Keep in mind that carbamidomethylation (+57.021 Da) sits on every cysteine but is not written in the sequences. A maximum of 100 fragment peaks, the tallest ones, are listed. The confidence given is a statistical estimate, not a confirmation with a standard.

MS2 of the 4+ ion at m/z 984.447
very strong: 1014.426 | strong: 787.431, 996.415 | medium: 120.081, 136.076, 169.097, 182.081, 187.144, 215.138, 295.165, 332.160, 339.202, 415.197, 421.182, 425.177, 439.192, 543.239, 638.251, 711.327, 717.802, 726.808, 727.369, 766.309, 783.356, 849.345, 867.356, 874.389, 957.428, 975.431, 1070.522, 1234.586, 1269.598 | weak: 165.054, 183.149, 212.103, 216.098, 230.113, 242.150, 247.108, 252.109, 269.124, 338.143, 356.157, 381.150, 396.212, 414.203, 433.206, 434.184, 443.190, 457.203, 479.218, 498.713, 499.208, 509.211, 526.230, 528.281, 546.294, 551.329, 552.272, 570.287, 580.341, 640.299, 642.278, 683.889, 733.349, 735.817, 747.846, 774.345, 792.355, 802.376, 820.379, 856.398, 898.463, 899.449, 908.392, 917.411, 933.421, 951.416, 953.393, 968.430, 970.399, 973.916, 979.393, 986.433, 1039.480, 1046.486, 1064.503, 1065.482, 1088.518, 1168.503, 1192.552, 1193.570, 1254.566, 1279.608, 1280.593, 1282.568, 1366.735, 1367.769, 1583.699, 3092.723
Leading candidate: NHEQEQTFPGGGSTIYSMIQSQSSAPTSQEPAYTLY (prob. 0.99)
PTMs: none
Formula: C170H252N44O62S
Monoisotopic mass: 3933.7639 Da
Intensity explained: 59%
Protein: Natural killer cell receptor 2B4 (CD244, Q9BZW8)
Measured neutral mass: 3933.759 Da
Assignments:
1014.426 b8+
996.415 b8-H2O+
867.356 b7+
849.345 b7-H2O+
543.239 int(PTSQE)
120.081 imm F
295.165 y2+
727.369 y6+
1269.598 y11+
136.076 imm Y
187.144 int(TI-CO)
215.138 int(TI)
766.309 b6+
425.177 b7-H2O++
726.808 b14-H2O++
182.081 y1+
638.251 b5+
783.356 b15-H2O++
169.097 int(AP)
332.160 int(PAY)
433.206 int(PAYT)
269.124 int(PGGG)
216.098 int(QS)
973.916 b18-H2O++
908.392 b17-H2O++
498.713 b8-H2O++
986.433 a8+
499.208 b8-NH3++
856.398 y7+
242.150 int(IQ)
546.294 int(PAYTL)
230.113 int(QT)
356.157 int(PGGGS)
509.211 b4+
434.184 b7++
381.150 b3+
252.109 b2+
917.411 b17++
1039.480 b19++
396.212 y3+
212.103 int(PGG)
1583.699 b15+
792.355 b15++
735.817 b14++
1168.503 b10+
457.203 int(PGGGST)
1254.566 b23++

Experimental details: The sample comes from Homo sapiens. Which fragmentation method? HCD.